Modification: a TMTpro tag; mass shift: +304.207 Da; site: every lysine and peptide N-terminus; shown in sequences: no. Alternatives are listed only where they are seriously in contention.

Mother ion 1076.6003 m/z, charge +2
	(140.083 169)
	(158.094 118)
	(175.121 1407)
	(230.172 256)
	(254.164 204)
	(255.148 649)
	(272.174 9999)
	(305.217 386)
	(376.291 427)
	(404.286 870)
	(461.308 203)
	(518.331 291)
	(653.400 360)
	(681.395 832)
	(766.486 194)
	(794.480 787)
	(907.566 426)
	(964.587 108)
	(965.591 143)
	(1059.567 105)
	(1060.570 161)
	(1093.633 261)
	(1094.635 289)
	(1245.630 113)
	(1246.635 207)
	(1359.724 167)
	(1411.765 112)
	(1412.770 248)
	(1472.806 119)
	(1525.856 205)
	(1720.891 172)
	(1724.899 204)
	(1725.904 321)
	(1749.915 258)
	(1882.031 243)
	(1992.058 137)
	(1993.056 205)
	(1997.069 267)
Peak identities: 175.121 y1, 272.174 y2, 1059.567 y10, 1245.630 y12, 404.286 b1, 461.308 b2, 518.331 b3, 681.395 b4, 794.480 b5, 907.566 b6, 964.587 b7, 1093.633 b8, 1411.765 b11, 158.094 y1-17, 254.164 y2-18, 255.148 y2-17, 376.291 a1, 653.400 a4, 766.486 a5, 305.217 whole tag, 1094.635 b8 isotope
Putative IDs:
* VGGYILGEFGNLIAGDPR: secure, 99%
PTMs: only the fixed ones | Elemental formula: C92[13C]7H155N23[15N]2O28 | Mass error: +9.8 ppm | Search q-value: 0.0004 | Precursor neutral mass: 2151.186 Da | Stretches of unproven order: F9-N11, L12-D16

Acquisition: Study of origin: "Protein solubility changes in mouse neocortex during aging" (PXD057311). Source organism: Mus musculus. Conditions of this sample: run type: fraction series; material: neocortex; fraction: basic pH fraction 30. Proteins were proteolysed with trypsin. Instrument = Orbitrap Exploris 480; fragmentation = HCD.